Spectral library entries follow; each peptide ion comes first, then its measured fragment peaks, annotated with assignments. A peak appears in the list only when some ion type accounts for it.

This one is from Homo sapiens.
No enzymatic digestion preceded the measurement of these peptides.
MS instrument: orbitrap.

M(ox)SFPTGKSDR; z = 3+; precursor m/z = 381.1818
84.082	7	immonium K-NH3
88.040	2	immonium D
112.087	2	immonium R-NH3
120.081	12	immonium F
171.077	2	b2-CH4SO
171.113	4	PT-CO internal
175.119	15	y1
186.125	2	GK internal
199.108	5	PT internal
207.080	1	a2
254.137	8	y7³⁺
281.652	4	y5²⁺
290.148	2	y2
323.169	2	y6-H2O²⁺
332.175	9	y6²⁺
359.849	2	parent-CH4SO³⁺
371.695	5	y7-H2O²⁺
377.179	13	y3
505.273	3	y4
562.295	19	y5
663.345	19	y6
760.397	100	y7
907.464	10	y8
How sure: secure, 99%

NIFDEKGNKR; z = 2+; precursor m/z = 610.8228
86.096	6	immonium L/I
120.081	4	immonium F
175.119	11	y1
200.140	46	a2
228.134	16	b2
263.103	1	FD internal
303.213	1	y2
375.203	3	b3
392.146	1	FDE internal
474.278	11	y4
601.818	2	parent-H2O²⁺
713.408	4	y6-H2O
731.415	21	y6
828.430	2	y7-H2O
829.418	1	y7-NH3
846.444	27	y7
975.492	6	y8-H2O
993.517	100	y8
1106.594	10	y9
How sure: secure, 99%